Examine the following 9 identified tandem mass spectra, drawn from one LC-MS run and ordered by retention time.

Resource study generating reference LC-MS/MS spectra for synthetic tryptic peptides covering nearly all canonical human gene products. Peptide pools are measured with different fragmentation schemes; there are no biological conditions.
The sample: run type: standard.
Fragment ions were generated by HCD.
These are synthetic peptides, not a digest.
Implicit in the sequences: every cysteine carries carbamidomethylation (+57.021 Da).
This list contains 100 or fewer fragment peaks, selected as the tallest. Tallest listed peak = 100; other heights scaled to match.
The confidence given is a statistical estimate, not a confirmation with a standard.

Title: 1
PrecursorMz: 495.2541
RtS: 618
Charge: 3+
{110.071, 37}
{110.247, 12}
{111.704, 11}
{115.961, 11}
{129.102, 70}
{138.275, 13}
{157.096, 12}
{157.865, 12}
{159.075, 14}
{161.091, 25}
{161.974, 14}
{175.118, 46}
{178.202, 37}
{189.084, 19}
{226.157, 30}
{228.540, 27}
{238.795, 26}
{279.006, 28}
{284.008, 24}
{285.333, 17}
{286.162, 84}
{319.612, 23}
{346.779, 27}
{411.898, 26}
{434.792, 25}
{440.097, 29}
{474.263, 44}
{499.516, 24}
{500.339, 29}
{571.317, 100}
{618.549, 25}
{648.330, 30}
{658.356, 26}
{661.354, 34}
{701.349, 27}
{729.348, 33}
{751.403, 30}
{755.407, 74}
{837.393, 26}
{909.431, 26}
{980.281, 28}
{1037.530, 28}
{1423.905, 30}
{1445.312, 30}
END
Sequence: TSSKSTHPSPPTTR - 0.90
Intensity explained: 41%; Order taken from the database: T1-S2, S3-H7, P11-T13
Fragment annotation: y5 at 571.317; y5 2+ at 286.162; y7 at 755.407; y1 at 175.118; y4 at 474.263; immonium H at 110.071; b7 at 729.348; y12 2+ at 648.330; a7 at 701.349; y6 at 658.356; a2 at 161.091; b2 at 189.084

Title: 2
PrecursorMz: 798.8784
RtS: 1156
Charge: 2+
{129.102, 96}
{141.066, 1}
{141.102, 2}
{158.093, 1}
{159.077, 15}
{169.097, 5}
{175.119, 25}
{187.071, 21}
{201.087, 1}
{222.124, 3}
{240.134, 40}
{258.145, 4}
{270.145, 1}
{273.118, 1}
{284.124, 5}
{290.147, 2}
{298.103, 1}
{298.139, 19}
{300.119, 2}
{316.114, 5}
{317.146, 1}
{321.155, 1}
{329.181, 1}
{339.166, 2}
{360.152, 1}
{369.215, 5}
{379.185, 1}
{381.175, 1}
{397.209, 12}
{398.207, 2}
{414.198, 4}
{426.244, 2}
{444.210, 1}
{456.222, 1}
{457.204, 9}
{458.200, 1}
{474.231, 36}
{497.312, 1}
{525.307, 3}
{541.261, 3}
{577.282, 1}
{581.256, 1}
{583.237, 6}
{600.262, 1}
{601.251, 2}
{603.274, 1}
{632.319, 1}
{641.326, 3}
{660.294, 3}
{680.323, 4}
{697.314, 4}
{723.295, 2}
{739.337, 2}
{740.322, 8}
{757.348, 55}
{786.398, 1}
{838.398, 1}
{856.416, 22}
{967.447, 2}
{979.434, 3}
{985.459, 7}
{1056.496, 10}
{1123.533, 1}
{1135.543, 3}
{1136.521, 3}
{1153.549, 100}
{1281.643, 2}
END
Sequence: DAEKPAEVPGEPSDR - 0.99
Intensity explained: 76%; Order taken from the database: D1-A2, P12-S13
Fragment annotation: y11 at 1153.549; y7 at 757.348; internal-EK-H2O at 240.134; y4 at 474.231; y1 at 175.119; y8 at 856.416; b2 at 187.071; internal-PAE at 298.139; a2 at 159.077; internal-PAEV at 397.209; y10 at 1056.496; y4-NH3 at 457.204; y7-NH3 at 740.322; y9 at 985.459; internal-PGEPSD at 583.237; internal-PA at 169.097; internal-PGE at 284.124; b3 at 316.114; internal-EK at 258.145; y6 at 660.294; y12 2+ at 641.326; y11-H2O at 1135.543; y11-NH3 at 1136.521; b5 at 541.261; internal-PA-CO at 141.102; y9-H2O at 967.447; y12 at 1281.643; internal-PSD at 300.119; y2 at 290.147; y7-H2O at 739.337; y8-H2O at 838.398; internal-AE at 201.087; b4 at 444.210; y2-NH3 at 273.118; y5 at 603.274; y4-H2O at 456.222; b3-H2O at 298.103; y11 2+ at 577.282; y3-NH3 at 360.152; internal-AEK at 329.181; y12-H2O 2+ at 632.319; y1-NH3 at 158.093; internal-PGEP at 381.175; b11 at 1123.533

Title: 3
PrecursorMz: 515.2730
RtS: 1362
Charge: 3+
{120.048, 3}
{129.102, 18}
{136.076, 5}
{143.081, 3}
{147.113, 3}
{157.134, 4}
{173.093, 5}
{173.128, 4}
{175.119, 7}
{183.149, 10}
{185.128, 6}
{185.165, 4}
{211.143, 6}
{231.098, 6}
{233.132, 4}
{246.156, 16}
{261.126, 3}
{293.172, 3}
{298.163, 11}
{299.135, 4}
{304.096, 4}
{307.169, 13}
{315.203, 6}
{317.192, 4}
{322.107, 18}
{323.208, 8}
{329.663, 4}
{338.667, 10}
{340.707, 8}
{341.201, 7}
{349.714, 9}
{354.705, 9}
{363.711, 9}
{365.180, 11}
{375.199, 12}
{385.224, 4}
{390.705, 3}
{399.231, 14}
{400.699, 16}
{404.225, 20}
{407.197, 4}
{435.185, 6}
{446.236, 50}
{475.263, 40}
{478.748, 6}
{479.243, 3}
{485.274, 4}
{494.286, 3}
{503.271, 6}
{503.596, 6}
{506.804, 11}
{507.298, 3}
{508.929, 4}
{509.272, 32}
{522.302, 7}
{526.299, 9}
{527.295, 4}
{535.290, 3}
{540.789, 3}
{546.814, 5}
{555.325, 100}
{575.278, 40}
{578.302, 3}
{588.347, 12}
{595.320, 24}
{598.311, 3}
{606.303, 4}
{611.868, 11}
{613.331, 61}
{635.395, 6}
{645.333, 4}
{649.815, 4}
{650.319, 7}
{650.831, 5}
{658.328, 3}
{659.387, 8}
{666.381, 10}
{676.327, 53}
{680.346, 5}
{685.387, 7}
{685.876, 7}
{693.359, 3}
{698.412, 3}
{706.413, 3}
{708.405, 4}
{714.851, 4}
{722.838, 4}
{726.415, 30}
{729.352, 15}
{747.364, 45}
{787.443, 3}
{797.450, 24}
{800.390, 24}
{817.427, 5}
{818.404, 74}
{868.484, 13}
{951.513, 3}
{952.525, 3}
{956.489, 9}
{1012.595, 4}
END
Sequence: KVSPNSIAATEAEAR - 0.99
Intensity explained: 59%; Order taken from the database: K1-S3, P4-N5
Fragment annotation: y8 at 818.404; b6 at 613.331; y6 at 676.327; y4 at 446.236; y7 at 747.364; y5 at 575.278; prec-H2O 3+ at 509.272; b7 at 726.415; b8 at 797.450; y8-H2O at 800.390; b6-H2O at 595.320; y8-H2O 2+ at 400.699; y2 at 246.156; y7-H2O at 729.352; b8 2+ at 399.231; b6 2+ at 307.169; b9 at 868.484; y3 at 375.199; y7-H2O 2+ at 365.180; b6-H2O 2+ at 298.163; y6 2+ at 338.667; b5 at 526.299; b7 2+ at 363.711; b7-H2O 2+ at 354.705; y13-NH3 2+ at 650.319; y1 at 175.119; internal-TE at 231.098; b2-NH3 at 211.143; b3 at 315.203; internal-IA at 185.128; internal-AT at 173.093; y13-H2O 2+ at 649.815; b7-H2O at 708.405; y12-H2O 2+ at 606.303; y6-H2O 2+ at 329.663; internal-SPN at 299.135; b10 2+ at 485.274; internal-IA-CO at 157.134; internal-AA at 143.081; b11-H2O 2+ at 540.789

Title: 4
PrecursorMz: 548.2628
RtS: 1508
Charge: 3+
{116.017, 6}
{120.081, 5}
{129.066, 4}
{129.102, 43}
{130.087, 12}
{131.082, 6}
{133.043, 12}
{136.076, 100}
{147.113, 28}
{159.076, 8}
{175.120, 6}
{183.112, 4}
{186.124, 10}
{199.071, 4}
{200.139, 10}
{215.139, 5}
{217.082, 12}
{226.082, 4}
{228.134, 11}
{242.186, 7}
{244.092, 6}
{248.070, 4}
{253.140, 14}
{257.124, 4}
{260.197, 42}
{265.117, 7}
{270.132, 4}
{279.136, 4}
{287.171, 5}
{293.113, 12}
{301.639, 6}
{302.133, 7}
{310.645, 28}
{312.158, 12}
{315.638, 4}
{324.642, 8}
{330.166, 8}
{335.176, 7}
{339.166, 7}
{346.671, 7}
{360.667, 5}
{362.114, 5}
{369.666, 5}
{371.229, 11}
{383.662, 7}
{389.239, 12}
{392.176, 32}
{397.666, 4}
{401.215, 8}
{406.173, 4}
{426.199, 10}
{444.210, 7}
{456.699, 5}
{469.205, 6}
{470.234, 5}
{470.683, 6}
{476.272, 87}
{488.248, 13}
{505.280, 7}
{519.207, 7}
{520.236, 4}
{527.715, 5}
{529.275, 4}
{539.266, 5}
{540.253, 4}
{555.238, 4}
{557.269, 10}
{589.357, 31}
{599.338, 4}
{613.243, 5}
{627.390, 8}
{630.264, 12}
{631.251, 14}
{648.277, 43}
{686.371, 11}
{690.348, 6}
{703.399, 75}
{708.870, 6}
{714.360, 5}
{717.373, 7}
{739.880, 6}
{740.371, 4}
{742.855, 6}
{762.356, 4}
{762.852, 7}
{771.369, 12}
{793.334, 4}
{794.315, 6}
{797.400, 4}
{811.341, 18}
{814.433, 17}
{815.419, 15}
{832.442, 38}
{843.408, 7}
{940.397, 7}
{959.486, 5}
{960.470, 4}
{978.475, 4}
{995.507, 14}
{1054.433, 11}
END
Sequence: TGKNSCYENISELK - 0.99
Intensity explained: 74%; Order taken from the database: none
Fragment annotation: immonium Y at 136.076; y4 at 476.272; y6 at 703.399; b6 at 648.277; y1-H2O at 129.102; y2 at 260.197; y7 at 832.442; y5 at 589.357; y1 at 147.113; b7 at 811.341; y7-H2O at 814.433; y7-NH3 at 815.419; y8 at 995.507; b6-NH3 at 631.251; b5 at 488.248; y1-NH3 at 130.087; y3 at 389.239; y13 2+ at 771.369; b6-H2O at 630.264; internal-YE at 293.113; internal-ISE-H2O at 312.158; immonium C(cam) at 133.043; internal-SE at 217.082; internal-NI at 228.134; b9 at 1054.433; y3-H2O at 371.229; y6-NH3 at 686.371; internal-NI-CO at 200.139; internal-GK at 186.124; b6 2+ at 324.642; internal-ISE at 330.166; b2 at 159.076; b4 at 401.215; internal-YE-CO at 265.117; y2-H2O at 242.186; y13-NH3 2+ at 762.852; internal-ENIS at 444.210; b9-NH3 2+ at 519.207; internal-EN at 244.092; y12 2+ at 742.855; a2 at 131.082; b7-NH3 at 794.315; b9 2+ at 527.715; b5-H2O at 470.234; internal-NSC at 362.114; b3 at 287.171; y13-H2O 2+ at 762.356; internal-SE-H2O at 199.071; y8-NH3 at 978.475; b6-H2O 2+ at 315.638; internal-SC at 248.070; internal-EN-H2O at 226.082; b7 2+ at 406.173; b7-H2O at 793.334

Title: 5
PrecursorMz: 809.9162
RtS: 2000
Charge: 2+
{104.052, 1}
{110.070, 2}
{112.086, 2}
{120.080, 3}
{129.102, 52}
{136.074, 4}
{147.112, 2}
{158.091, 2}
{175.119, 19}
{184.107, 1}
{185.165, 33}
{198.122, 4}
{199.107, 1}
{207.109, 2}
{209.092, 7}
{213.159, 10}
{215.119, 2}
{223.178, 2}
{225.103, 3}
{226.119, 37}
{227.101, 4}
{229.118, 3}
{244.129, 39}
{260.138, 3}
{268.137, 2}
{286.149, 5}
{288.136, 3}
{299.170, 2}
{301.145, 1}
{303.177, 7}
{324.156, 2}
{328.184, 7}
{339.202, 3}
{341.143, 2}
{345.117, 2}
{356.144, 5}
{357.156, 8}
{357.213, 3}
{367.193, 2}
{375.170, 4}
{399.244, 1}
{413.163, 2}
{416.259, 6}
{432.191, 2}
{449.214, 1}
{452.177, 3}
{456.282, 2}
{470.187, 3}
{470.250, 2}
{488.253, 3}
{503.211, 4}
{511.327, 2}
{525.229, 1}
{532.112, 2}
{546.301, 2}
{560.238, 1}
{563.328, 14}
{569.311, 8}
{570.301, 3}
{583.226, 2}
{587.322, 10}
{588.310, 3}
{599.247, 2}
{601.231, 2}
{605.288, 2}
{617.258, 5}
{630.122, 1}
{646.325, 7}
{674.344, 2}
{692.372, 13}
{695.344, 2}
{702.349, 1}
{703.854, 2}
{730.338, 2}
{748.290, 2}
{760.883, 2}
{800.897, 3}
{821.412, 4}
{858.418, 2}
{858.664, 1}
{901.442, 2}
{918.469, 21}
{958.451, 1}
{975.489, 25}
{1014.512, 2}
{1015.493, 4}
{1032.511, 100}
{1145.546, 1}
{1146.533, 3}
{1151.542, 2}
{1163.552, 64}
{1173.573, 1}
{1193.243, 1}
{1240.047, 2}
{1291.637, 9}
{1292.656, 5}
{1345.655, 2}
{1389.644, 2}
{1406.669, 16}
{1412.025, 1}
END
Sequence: VIDKMGGPEEFIQR - 0.99
Intensity explained: 70%; Order taken from the database: V1-I2
Fragment annotation: y9 at 1032.511; y10 at 1163.552; internal-DK at 244.129; a2 at 185.165; y8 at 975.489; y7 at 918.469; y1 at 175.119; y12 at 1406.669; y4 at 563.328; y5 at 692.372; b2 at 213.159; b5 at 587.322; y11 at 1291.637; b5-H2O at 569.311; internal-PE-H2O at 209.092; b3 at 328.184; y2 at 303.177; y11 2+ at 646.325; y3 at 416.259; internal-PEE at 356.144; y2-NH3 at 286.149; internal-DKM at 375.170; internal-PE at 227.101; y9-NH3 at 1015.493; internal-PEEF at 503.211; y6 at 821.412; immonium F at 120.080; internal-ID at 229.118; internal-IDK at 357.213; b5-NH3 at 570.301; y8 2+ at 488.253; y10-NH3 at 1146.533; y1-NH3 at 158.091; immonium R-NH3 at 112.086; y9-H2O at 1014.512; internal-GPEE at 413.163; y12-NH3 at 1389.644; internal-GGPE at 341.143; internal-DKMG at 432.191; y7-NH3 at 901.442; b4 at 456.282; y4-NH3 at 546.301; y10-H2O at 1145.546; internal-PE-CO at 199.107; immonium M at 104.052; y8-NH3 at 958.451

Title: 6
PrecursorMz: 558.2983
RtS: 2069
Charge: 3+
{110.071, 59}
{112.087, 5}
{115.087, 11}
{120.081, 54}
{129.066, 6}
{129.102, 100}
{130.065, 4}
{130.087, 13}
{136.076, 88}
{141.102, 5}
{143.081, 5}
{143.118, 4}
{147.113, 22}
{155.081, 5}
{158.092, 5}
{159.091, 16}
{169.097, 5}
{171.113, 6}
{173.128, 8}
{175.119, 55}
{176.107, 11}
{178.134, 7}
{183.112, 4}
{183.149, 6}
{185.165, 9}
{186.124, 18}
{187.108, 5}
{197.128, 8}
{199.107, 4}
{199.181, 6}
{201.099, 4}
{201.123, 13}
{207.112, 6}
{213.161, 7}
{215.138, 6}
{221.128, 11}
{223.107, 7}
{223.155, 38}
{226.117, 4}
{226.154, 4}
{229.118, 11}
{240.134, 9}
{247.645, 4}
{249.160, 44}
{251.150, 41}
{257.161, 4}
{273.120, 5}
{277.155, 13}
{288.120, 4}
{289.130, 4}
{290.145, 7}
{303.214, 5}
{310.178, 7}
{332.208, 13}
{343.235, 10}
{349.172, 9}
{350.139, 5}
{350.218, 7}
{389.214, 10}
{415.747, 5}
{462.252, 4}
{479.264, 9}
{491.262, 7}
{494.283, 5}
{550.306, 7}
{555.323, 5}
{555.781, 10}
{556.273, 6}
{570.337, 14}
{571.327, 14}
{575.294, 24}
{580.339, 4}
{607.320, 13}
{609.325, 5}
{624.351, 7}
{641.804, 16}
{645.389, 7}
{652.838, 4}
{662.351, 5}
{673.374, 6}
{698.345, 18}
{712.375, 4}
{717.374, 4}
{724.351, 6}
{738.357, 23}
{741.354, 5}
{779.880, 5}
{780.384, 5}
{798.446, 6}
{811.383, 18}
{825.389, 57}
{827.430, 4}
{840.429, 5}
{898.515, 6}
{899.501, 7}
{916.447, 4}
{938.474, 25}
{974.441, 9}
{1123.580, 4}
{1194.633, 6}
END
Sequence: HLVEAGKLSYWVDR - 0.99
Intensity explained: 48%; Order taken from the database: H1-L2
Fragment annotation: immonium Y at 136.076; immonium H at 110.071; y6 at 825.389; y1 at 175.119; b2 at 251.150; a2 at 223.155; y7 at 938.474; y4 at 575.294; y5 at 738.357; internal-GK at 186.124; immonium W at 159.091; b6 at 607.320; b3-H2O at 332.208; internal-LS at 201.123; internal-VE at 229.118; y3 at 389.214; b4 at 479.264; internal-LV-CO at 185.165; b4 2+ at 240.134; internal-LS-CO at 173.128; b5 at 550.306; internal-LV at 213.161; b3 at 350.218; y2 at 290.145; y10 at 1194.633; internal-AG at 129.066; y2-NH3 at 273.120; b8-H2O 2+ at 415.747; y1-NH3 at 158.092; immonium R-NH3 at 112.087; internal-AGK at 257.161; y9 at 1123.580; internal-LS-H2O at 183.112

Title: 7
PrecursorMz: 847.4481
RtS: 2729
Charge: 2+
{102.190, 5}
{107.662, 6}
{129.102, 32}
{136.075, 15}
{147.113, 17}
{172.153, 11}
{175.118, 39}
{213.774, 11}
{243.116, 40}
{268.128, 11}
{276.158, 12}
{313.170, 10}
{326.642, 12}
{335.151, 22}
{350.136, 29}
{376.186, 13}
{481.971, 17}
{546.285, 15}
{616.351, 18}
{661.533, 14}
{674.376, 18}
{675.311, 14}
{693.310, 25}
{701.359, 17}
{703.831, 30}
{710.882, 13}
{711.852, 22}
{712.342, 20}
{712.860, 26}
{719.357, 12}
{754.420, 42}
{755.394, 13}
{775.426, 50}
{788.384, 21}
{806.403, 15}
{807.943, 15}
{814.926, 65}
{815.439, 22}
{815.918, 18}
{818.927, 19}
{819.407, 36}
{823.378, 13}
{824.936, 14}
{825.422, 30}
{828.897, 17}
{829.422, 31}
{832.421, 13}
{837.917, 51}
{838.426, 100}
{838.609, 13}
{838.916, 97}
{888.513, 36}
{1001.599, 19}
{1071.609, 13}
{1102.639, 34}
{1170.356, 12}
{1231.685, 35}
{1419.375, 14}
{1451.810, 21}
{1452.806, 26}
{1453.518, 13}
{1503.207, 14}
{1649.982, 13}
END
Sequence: GEYLETLITKFSHR - 0.99
Intensity explained: 30%; Order taken from the database: F11-H13
Fragment annotation: y6 at 775.426; y12 2+ at 754.420; y1 at 175.118; y7 at 888.513; y10 at 1231.685; y9 at 1102.639; b3 at 350.136; b6 at 693.310; b7-H2O at 788.384; y8 at 1001.599; y13 2+ at 818.927; y10 2+ at 616.351; y5 at 674.376; immonium Y at 136.075; y4 at 546.285; b7 at 806.403; b6-H2O at 675.311

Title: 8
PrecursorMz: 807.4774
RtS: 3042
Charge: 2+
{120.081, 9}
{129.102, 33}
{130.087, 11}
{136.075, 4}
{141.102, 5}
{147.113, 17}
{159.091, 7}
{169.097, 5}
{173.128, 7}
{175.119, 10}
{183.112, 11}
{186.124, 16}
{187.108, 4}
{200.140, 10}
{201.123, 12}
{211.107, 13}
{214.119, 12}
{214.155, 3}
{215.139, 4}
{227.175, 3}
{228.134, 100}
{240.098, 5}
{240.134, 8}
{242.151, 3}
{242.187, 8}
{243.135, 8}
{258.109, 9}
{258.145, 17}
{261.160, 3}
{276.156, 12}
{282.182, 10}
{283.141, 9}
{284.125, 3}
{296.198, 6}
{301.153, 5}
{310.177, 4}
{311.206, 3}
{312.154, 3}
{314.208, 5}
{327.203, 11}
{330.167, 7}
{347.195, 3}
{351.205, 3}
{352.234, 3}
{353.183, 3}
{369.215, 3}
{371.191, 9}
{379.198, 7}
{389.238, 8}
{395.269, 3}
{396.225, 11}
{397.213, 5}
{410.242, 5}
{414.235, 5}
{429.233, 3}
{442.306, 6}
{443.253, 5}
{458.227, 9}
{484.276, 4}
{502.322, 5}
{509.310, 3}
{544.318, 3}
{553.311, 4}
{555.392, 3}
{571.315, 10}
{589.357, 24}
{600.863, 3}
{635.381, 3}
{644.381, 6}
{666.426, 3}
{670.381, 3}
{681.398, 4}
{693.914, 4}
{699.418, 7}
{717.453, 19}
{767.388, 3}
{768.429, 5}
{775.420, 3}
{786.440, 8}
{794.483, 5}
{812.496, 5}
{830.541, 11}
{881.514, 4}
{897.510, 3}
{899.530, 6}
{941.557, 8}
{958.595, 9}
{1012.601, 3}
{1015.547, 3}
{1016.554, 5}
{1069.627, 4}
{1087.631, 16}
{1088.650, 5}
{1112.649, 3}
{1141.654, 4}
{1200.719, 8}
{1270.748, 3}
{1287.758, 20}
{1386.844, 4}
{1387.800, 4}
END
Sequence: INVSLEQLKSLLEK - 0.99
Intensity explained: 76%; Order taken from the database: I1-N2
Fragment annotation: b2 at 228.134; y1-H2O at 129.102; y5 at 589.357; y11 at 1287.758; y6 at 717.453; y2-H2O at 258.145; y1 at 147.113; y9 at 1087.631; internal-NV-CO at 186.124; b2-NH3 at 211.107; y2 at 276.156; internal-NV at 214.119; internal-SL at 201.123; y1-NH3 at 130.087; internal-SL-H2O at 183.112; y7 at 830.541; b4-H2O at 396.225; b3 at 327.203; a2 at 200.140; y8 at 958.595; internal-LEQ at 371.191; internal-EQ at 258.109; internal-SLEQ at 458.227; internal-NVS-H2O at 283.141; y8-NH3 at 941.557; y3 at 389.238; internal-LE at 243.135; y10 at 1200.719; internal-LK at 242.187; internal-SL-CO at 173.128; internal-SLE at 330.167; internal-SLL-H2O at 296.198; internal-LKSL at 442.306; y11 2+ at 644.381; y4 at 502.322; internal-SLL at 314.208; internal-VS-H2O at 169.097; internal-NVS at 301.153; b4 at 414.235; internal-EQ-H2O at 240.098; b4-NH3 at 397.213; internal-SLLE at 443.253; internal-LE-CO at 215.139; internal-LEQL at 484.276; internal-VS at 187.108; b3-NH3 at 310.177; y9-H2O at 1069.627; y12 2+ at 693.914; y10 2+ at 600.863; internal-LEQ-H2O at 353.183; internal-QL at 242.151; b10 at 1112.649; y9 2+ at 544.318; internal-LL at 227.175; y11-H2O 2+ at 635.381; b7-NH3 at 767.388; b5-H2O at 509.310; internal-SLE-H2O at 312.154; internal-VSLE at 429.233; b8 at 897.510; internal-QL-CO at 214.155

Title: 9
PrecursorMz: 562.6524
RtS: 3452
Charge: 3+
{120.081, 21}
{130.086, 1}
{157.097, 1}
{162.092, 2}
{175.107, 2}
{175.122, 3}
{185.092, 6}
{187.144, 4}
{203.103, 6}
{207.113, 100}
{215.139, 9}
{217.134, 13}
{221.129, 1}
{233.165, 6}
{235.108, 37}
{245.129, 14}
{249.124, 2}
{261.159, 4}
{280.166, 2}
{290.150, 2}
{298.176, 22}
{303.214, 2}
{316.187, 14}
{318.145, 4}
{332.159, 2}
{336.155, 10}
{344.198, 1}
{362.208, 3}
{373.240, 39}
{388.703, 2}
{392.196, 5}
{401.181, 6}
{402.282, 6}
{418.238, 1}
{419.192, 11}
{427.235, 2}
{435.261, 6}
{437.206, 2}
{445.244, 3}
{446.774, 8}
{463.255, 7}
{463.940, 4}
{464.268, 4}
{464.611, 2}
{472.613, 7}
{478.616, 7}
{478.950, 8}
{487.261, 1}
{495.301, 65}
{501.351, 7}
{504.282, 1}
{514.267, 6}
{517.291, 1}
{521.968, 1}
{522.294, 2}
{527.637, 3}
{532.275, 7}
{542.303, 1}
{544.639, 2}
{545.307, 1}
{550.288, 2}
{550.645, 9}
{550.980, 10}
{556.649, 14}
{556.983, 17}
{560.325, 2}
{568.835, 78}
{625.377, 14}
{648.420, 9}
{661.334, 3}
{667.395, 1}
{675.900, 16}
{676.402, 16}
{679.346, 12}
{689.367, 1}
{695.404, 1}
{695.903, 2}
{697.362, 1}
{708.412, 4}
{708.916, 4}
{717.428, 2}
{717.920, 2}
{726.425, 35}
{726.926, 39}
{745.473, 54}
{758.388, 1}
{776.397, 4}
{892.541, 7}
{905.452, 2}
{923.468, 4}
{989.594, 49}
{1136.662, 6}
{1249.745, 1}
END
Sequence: SFTTLFPFPFVVKR - 0.99
Intensity explained: 87%; Order taken from the database: S1-F2, K13-R14
Fragment annotation: a2 at 207.113; y9 2+ at 568.835; y8 2+ at 495.301; y6 at 745.473; y8 at 989.594; y12 2+ iso1 at 726.926; y6 2+ at 373.240; b2 at 235.108; y12 2+ at 726.425; internal-TTL-H2O at 298.176; immonium F at 120.081; prec-H2O 3+ iso1 at 556.983; y11 2+ iso1 at 676.402; y11 2+ at 675.900; internal-FP at 245.129; prec-H2O 3+ at 556.649; y10 2+ at 625.377; internal-TTL at 316.187; internal-FP-CO at 217.134; b6-H2O at 679.346; b4-H2O at 419.192; b3 at 336.155; internal-TL at 215.139; y5 at 648.420; y7 2+ at 446.774; y4 at 501.351; y7 at 892.541; b5-H2O at 532.275; internal-FTTL at 463.255; internal-TT-H2O at 185.092; internal-TT at 203.103; internal-LF-CO at 233.165; y9 at 1136.662; y3 at 402.282; internal-FPF at 392.196; b3-H2O at 318.145; b7-H2O at 776.397; b8-H2O at 923.468; internal-LF at 261.159; internal-TL-CO at 187.144; internal-TLF at 362.208; b5 at 550.288; y9-NH3 2+ at 560.325; internal-TT-CO at 175.107; internal-FT at 249.124; b4 at 437.206; y2 at 303.214; a5 at 522.294; b6 at 697.362; internal-PFV at 344.198; y10 at 1249.745; internal-FT-CO at 221.129